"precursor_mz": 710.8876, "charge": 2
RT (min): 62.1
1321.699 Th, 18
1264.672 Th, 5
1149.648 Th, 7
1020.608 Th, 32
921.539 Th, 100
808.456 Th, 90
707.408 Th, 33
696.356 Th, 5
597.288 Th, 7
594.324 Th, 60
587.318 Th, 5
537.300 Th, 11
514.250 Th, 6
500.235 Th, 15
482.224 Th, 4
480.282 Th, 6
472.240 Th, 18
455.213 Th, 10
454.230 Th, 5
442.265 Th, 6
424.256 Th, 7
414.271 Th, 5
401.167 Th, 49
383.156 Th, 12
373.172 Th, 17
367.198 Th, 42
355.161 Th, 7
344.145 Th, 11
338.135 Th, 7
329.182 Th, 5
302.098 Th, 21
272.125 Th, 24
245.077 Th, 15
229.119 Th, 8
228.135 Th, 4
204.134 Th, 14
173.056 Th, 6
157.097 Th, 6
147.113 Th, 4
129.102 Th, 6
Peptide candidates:
1. VGDEVITIGGIYGK (0.99)
Mass error: -0.2 ppm; Explained intensity: 91%
Labelled peaks: 129.102 a2; 147.113 y1; 157.097 b2; 173.056 int. GD; 204.134 y2; 228.135 int. IGG; 229.119 int. EV; 245.077 int. DE; 272.125 b3; 302.098 int. GDE; 329.182 int. TIGG; 344.145 int. DEV; 367.198 y3; 373.172 a4; 383.156 b4-H2O; 401.167 b4; 472.240 a5; 480.282 y4; 482.224 b5-H2O; 500.235 b5; 537.300 y5; 594.324 y6; 696.356 b7-H2O; 707.408 y7; 808.456 y8; 921.539 y9; 1020.608 y10; 1149.648 y11; 1264.672 y12; 1321.699 y13

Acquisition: Peptides were produced with trypsin as the protease. Spectrometer: Orbitrap Exploris 480.